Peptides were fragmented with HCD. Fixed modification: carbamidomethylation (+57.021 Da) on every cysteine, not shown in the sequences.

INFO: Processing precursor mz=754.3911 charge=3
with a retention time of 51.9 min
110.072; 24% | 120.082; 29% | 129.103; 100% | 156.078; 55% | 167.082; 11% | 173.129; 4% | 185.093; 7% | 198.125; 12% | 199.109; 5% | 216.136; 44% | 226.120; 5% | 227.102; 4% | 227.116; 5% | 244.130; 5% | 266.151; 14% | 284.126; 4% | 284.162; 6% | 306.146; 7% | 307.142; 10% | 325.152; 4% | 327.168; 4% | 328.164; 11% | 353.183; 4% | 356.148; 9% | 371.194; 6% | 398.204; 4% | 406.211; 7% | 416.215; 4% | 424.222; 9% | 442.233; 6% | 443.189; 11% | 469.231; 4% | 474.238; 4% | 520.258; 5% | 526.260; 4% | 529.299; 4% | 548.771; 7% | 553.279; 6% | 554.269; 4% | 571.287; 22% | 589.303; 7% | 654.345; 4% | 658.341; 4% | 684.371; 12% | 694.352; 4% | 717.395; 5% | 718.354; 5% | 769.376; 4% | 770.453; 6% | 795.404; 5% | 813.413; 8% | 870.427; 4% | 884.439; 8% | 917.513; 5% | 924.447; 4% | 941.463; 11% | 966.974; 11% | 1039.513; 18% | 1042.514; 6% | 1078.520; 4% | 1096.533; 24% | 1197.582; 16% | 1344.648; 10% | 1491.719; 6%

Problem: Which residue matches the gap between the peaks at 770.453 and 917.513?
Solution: With a residue mass of 147.068, phenylalanine (F) matches the gap of 147.060.

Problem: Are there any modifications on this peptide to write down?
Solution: The answer is no.

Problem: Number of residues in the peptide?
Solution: Its length is 21 residues.

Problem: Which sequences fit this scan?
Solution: {"ISKPSVSAFFTGPEELKDTAH": "99%"}

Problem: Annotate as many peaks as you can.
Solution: 156.078 y1, 227.116 y2, 328.164 y3, 443.189 y4, 571.287 y5, 684.371 y6, 813.413 y7, 1039.513 y9, 520.258 y9++, 1096.533 y10, 548.771 y10++, 1197.582 y11, 1344.648 y12, 1491.719 y13, 966.974 y18++, 770.453 b8, 917.513 b9, 553.279 y5-H2O, 795.404 y7-H2O, 398.204 y7-H2O++, 924.447 y8-H2O, 1078.520 y10-H2O, 173.129 a2, 167.082 int(PS-H2O), 185.093 int(PS), 198.125 int(SK-H2O), 199.109 int(PE-CO), 216.136 int(SK), 227.102 int(PE), 244.130 int(KD), 266.151 int(PSV-H2O), 284.126 int(GPE), 284.162 int(PSV), 306.146 int(SAF), 356.148 int(PEE), 371.194 int(PSVS), 416.215 int(KDTA), 442.233 int(PSVSA), 469.231 int(PEEL), 589.303 int(PSVSAF), 110.072 H immonium, 120.082 F immonium

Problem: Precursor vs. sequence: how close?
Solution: The calculated m/z is 754.3865, so the error is +6.1 ppm.

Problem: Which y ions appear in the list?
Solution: y1, y2, y3, y4, y5, y6, y7, y9, y10, y11, y12, y13 and y18.

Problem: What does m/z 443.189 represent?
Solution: The peak at m/z 443.189 belongs to y4, i.e. the last 4 residues (DTAH), charge 1+.